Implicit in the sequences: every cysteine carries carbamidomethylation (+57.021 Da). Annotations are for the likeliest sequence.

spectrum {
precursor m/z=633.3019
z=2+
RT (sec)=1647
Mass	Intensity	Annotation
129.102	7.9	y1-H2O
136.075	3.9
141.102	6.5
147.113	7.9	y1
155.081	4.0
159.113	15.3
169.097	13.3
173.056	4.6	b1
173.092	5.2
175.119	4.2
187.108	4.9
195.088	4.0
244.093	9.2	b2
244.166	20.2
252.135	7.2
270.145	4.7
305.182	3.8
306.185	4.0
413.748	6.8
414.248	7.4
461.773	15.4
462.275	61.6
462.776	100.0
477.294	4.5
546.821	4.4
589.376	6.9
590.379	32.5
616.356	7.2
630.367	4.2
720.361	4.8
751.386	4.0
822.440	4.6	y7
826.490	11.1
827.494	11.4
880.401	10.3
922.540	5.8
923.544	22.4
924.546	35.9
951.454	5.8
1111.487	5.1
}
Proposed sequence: (+43.01)-EAAEAAKEFEK - 40%

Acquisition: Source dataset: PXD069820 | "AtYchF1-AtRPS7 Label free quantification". The analysed material came from Arabidopsis thaliana. Sample conditions: material: whole seedlings; time: 11 days old. The sample was digested using trypsin. MS instrument: Orbitrap Fusion Lumos | fragmentation: HCD.